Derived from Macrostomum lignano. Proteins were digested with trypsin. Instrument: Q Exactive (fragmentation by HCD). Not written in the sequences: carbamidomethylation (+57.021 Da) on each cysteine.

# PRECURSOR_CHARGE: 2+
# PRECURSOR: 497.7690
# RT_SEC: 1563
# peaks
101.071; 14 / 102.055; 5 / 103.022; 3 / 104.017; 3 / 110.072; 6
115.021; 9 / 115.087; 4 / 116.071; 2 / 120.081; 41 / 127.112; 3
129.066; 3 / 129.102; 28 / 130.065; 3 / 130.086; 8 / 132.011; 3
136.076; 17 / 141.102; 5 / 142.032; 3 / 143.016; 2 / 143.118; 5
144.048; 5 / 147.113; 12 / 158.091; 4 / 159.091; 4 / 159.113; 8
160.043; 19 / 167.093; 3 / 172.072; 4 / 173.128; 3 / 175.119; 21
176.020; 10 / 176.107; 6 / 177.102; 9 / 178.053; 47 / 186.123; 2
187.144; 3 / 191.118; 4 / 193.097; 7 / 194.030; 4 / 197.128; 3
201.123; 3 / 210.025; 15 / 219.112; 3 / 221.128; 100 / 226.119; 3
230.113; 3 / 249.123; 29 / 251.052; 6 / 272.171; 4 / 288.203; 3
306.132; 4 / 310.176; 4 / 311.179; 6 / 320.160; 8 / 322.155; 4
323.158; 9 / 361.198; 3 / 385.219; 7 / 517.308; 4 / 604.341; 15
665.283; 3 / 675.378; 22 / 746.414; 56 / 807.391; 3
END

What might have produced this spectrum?
TFAASTQLR
Estimated confidence: 0.99
Not ruled out: none found

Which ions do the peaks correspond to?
{"101.07": "Q immonium", "120.08": "F immonium", "158.09": "y1-NH3", "175.12": "y1", "191.12": "internal FA-CO", "219.11": "internal FA", "221.13": "a2", "230.11": "internal TQ", "249.12": "b2", "288.20": "y2", "320.16": "b3", "517.31": "y4", "604.34": "y5", "675.38": "y6", "746.41": "y7"}

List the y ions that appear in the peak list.
y1, y2, y4, y5, y6 and y7.

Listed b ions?
b2 and b3.

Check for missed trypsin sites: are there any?
Zero.

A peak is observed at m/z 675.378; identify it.
The signal at m/z 675.378 is annotated y6: the last 6 residues (ASTQLR), charge 1+.